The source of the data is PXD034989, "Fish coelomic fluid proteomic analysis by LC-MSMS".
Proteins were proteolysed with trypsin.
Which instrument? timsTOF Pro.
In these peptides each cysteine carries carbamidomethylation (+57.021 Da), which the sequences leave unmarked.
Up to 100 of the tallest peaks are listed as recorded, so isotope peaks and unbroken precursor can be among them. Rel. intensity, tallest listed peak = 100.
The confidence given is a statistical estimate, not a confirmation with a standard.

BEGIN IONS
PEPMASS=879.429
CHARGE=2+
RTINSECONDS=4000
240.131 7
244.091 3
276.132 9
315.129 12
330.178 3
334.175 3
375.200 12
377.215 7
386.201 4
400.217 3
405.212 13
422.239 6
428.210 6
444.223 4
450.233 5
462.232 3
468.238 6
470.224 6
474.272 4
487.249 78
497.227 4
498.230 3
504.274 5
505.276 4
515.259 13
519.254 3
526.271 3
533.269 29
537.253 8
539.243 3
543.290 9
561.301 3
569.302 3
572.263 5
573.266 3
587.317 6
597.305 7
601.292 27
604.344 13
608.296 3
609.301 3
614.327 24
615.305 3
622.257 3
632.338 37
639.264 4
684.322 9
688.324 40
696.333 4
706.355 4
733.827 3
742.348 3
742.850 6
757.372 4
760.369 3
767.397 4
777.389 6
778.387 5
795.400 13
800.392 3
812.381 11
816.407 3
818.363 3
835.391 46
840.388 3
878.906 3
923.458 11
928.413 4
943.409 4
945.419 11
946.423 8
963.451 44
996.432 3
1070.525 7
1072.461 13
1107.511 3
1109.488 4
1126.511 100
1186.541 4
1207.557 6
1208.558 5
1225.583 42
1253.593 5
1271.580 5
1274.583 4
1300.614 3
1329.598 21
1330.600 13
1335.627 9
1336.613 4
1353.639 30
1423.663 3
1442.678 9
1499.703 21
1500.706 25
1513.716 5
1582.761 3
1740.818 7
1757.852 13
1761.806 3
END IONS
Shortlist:
  ASVFQVYQFSNPENK (very strong)
Modified residues: none
Elemental formula: C80H116N20O25
Matched intensity: 68%
Cleavages seen: 10 of 14
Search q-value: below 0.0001
Residues the ladder does not order: A1-S2, P12-K15
Fragment assignments:
y4	487.25
y5	601.29
y6	688.32
y7	835.39
y8	963.45
y9	1126.51
y10	1225.58
y11	1353.64
y12	1500.71
y13²⁺	800.39
b4	405.21
b5	533.27
b6	632.34
b7	795.40
b8	923.46
b9	1070.53
y4-NH3	470.22
y7-NH3	818.36
y9-NH3	1109.49
y11-H2O	1335.63
y11-NH3	1336.61
y12-NH3²⁺	742.35
y13-NH3	1582.76
b3-H2O	240.13
b5-H2O	515.26
b6-H2O	614.33
b6-NH3	615.31
b7-H2O	777.39
b11-H2O	1253.59
a4	377.22
a5	505.28
a6	604.34
precursor	1757.85
int. FQ	276.13
int. SVF	334.18
int. VFQ	375.20
int. SVFQ	462.23
int. VFQV	474.27
int. QVYQ	519.25
b7-H2O+i	778.39
Probable second peptide in the scan: GDAAIGSLEMQFSDSTK (2+), giving b3 244.09, b4 315.13, b5 428.21, y5 537.25, b7 572.26, y6 684.32, y7 812.38, y9 1072.46, y12 1329.60, y13 1442.68, y14 1513.72